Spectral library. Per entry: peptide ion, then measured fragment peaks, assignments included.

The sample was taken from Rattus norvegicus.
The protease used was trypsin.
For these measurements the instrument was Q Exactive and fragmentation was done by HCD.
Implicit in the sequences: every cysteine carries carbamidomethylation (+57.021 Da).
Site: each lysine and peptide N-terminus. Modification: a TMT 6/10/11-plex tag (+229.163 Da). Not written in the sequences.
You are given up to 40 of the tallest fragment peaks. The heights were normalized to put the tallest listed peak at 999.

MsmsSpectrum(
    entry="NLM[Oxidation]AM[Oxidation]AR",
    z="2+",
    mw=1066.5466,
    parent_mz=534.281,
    productMz=[158.09, 175.12, 229.13, 230.17, 246.16, 302.67, 312.17, 316.22, 344.21, 406.73, 428.74, 429.30, 434.76, 435.24, 438.73, 457.27, 457.30, 460.74, 461.77, 467.24, 470.28, 483.27, 494.77, 502.28, 526.77, 540.33, 583.38, 596.35, 604.33, 611.37, 675.37, 694.41, 710.39, 781.43, 782.43, 784.44, 785.44, 846.43, 848.44, 849.44],
    i=[45, 87, 24, 60, 33, 19, 20, 87, 49, 40, 28, 54, 19, 49, 47, 34, 35, 18, 32, 30, 999, 20, 55, 310, 17, 35, 17, 22, 17, 63, 23, 43, 22, 20, 62, 59, 66, 19, 21, 22],
    ion=["y1-NH3", "y1", "y2-NH3", "whole tag", "y2", "", "", "a1", "b1", "", "", "a2", "", "", "", "", "b2", "", "", "", "", "", "", "parent-CH4SO²⁺", "", "b3-CH4SO", "", "", "b3", "b4-CH4SO", "b4", "", "", "", "", "", "", "", "", ""]
)
Chance of being right: 0.99

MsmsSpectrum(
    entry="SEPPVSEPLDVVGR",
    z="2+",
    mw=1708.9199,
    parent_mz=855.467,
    productMz=[169.13, 173.15, 175.12, 215.11, 230.17, 232.14, 289.21, 317.20, 326.17, 331.21, 418.25, 425.24, 428.23, 430.28, 446.24, 510.26, 543.30, 633.35, 739.42, 755.44, 836.42, 846.96, 955.49, 956.50, 971.51, 972.52, 1071.58, 1167.64, 1168.64, 1247.68, 1248.67, 1264.69, 1265.69, 1281.66, 1394.74, 1481.77, 1553.80, 1554.80, 1555.81, 1556.81],
    i=[64, 84, 219, 73, 474, 62, 118, 367, 195, 60, 400, 68, 81, 523, 836, 88, 117, 169, 110, 330, 65, 83, 172, 212, 103, 156, 66, 93, 230, 75, 58, 263, 999, 131, 65, 149, 114, 139, 272, 289],
    ion=["", "", "y1", "y2-NH3", "whole tag", "y2", "a1", "b1", "int(PLD)", "y3", "a2", "int(PLDV)", "b2-H2O", "y4", "b2", "int(PPVSE)", "b3", "", "b5", "y7", "", "", "b7", "", "y9", "", "", "y11", "", "", "", "y12", "", "", "", "", "", "", "", ""]
)
Chance of being right: 0.99

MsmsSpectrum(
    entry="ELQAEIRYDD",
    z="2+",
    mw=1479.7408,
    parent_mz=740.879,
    productMz=[102.06, 112.09, 115.09, 136.08, 230.17, 249.07, 253.17, 279.10, 331.22, 359.21, 444.30, 472.30, 535.31, 548.28, 551.21, 566.29, 568.24, 600.35, 602.85, 625.85, 638.37, 671.39, 674.36, 681.32, 683.36, 731.87, 772.44, 800.43, 881.40, 913.52, 1009.46, 1052.59, 1122.54, 1193.59, 1251.59, 1308.61, 1322.62, 1323.62, 1325.63, 1326.63],
    i=[140, 99, 96, 474, 607, 93, 256, 142, 388, 768, 121, 335, 350, 142, 163, 98, 93, 587, 102, 96, 161, 433, 769, 667, 623, 146, 170, 999, 143, 168, 134, 179, 362, 115, 143, 104, 116, 337, 474, 609],
    ion=["imm(E)", "imm(R-NH3)", "", "imm(Y)", "whole tag", "y2", "", "int(YD)", "a1", "b1", "a2", "b2", "b7²⁺", "int(IRYD)", "y4-NH3", "", "y4", "b3", "", "", "", "b4", "b9²⁺", "y5", "", "parent-H2O²⁺", "a5", "b5", "y7", "b6", "y8", "b7-NH3", "y9", "", "", "", "", "", "", ""]
)
Chance of being right: 0.99